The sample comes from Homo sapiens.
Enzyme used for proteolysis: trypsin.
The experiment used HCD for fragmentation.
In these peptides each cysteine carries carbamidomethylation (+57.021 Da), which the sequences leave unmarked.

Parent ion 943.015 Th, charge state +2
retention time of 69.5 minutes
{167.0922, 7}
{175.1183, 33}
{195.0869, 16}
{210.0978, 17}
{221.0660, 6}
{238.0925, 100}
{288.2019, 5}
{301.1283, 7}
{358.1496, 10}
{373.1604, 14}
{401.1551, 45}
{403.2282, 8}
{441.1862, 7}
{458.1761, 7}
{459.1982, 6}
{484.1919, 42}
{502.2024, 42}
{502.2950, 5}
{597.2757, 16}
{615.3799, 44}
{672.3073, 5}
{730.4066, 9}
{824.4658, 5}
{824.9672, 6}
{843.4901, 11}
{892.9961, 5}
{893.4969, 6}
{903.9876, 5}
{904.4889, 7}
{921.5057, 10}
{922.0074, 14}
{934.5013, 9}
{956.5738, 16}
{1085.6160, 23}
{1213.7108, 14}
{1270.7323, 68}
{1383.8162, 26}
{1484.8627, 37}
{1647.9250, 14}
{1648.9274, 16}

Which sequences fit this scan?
{"(carb)-GHYTIGKEIIDLVLDR": "confident, 99%"}

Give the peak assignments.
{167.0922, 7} unassigned
{175.1183, 33} y1
{195.0869, 16} unassigned
{210.0978, 17} a2
{221.0660, 6} unassigned
{238.0925, 100} b2
{288.2019, 5} unassigned
{301.1283, 7} int. HY
{358.1496, 10} unassigned
{373.1604, 14} a3
{401.1551, 45} b3
{403.2282, 8} y3
{441.1862, 7} unassigned
{458.1761, 7} unassigned
{459.1982, 6} unassigned
{484.1919, 42} b4-H2O
{502.2024, 42} b4
{502.2950, 5} y4
{597.2757, 16} b5-H2O
{615.3799, 44} y5
{672.3073, 5} b6
{730.4066, 9} y6
{824.4658, 5} y14²⁺
{824.9672, 6} y14²⁺ 13C
{843.4901, 11} y7
{892.9961, 5} y15²⁺
{893.4969, 6} y15²⁺ 13C
{903.9876, 5} unassigned
{904.4889, 7} unassigned
{921.5057, 10} unassigned
{922.0074, 14} unassigned
{934.5013, 9} precursor-NH3²⁺
{956.5738, 16} y8
{1085.6160, 23} y9
{1213.7108, 14} y10
{1270.7323, 68} y11
{1383.8162, 26} y12
{1484.8627, 37} y13
{1647.9250, 14} y14
{1648.9274, 16} y14 13C

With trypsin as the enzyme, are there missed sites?
The sequence shows 1: after K7.

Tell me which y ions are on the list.
y1, y3, y4, y5, y6, y7, y8, y9, y10, y11, y12, y13, y14 and y15.

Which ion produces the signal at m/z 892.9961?
The signal at m/z 892.9961 is annotated y15²⁺: the last 15 residues (HYTIGKEIIDLVLDR), charge 2+.